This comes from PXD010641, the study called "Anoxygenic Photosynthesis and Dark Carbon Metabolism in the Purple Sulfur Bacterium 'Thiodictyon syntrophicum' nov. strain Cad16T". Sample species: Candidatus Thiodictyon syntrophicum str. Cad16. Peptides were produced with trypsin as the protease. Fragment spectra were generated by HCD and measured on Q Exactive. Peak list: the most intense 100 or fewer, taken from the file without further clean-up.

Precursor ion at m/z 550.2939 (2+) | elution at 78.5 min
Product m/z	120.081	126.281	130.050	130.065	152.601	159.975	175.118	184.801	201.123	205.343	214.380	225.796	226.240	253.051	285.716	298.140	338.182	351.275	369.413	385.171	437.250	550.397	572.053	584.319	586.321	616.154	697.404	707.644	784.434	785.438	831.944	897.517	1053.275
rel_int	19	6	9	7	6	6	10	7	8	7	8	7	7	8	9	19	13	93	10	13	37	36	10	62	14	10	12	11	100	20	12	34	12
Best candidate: DSLSLFVYR, secure, 99%
Chemical formula: C51H78N12O15
Calculated mass: 1098.5710 Da
Mass error: +2.1 ppm
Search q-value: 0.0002
Protein: NADP-dependent malic enzyme (THSYN_19390, A0A2K8UBD7)
Location: 424-432
Precursor neutral mass: 1098.573 Da
Assigned peaks:
120.08,immonium F
175.12,y1+
201.12,int. SL
298.14,b3-H2O+
338.18,y2+
385.17,b4-H2O+
437.25,y3+
584.32,y4+
697.40,y5+
784.43,y6+
785.44,y6+ isotope
897.52,y7+